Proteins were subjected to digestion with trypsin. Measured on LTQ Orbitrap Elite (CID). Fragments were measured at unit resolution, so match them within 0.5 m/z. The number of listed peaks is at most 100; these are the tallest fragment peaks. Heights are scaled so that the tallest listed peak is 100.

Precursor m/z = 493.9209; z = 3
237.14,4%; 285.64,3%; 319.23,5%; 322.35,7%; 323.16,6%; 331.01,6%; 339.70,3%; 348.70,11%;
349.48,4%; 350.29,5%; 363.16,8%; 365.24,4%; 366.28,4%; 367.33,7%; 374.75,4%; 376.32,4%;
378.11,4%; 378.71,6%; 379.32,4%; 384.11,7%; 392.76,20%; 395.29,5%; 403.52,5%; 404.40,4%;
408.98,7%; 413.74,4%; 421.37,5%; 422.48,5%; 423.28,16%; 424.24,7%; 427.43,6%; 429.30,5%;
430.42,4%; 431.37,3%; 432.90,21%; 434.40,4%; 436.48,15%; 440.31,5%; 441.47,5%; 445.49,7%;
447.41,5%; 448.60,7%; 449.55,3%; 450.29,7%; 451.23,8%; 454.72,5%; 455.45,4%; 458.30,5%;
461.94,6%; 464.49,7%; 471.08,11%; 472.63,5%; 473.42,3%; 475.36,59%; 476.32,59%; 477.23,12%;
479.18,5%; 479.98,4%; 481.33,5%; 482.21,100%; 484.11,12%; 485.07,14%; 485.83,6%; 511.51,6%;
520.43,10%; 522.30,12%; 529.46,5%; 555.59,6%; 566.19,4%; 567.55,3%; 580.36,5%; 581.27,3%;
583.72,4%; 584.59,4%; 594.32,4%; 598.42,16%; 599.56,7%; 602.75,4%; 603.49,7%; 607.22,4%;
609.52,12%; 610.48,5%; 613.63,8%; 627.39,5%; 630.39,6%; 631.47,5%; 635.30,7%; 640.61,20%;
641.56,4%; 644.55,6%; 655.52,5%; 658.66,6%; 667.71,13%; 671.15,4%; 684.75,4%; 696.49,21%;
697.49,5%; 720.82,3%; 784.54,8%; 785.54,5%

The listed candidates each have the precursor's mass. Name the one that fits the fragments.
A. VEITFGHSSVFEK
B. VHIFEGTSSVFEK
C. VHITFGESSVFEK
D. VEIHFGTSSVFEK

The answer is C, VHITFGESSVFEK. Matching b and y ions: 13 for A, 16 for B, 19 for C and 14 for D.

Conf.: confident, 99%
Peak annotations:
- 423.28: y3
- 522.30: y4
- 609.52: y5
- 696.49: y6
- 348.70: y6++
- 237.14: b2
- 350.29: b3
- 451.23: b4
- 598.42: b5
- 655.52: b6
- 784.54: b7
- 392.76: b7++
- 436.48: b8++
- 667.71: b12++
- 432.90: y8-H2O++
- 471.08: b9-H2O++
- 520.43: b10-H2O++
- 599.56: b5 13C
- 610.48: y5 13C
- 697.49: y6 13C
- 785.54: b7 13C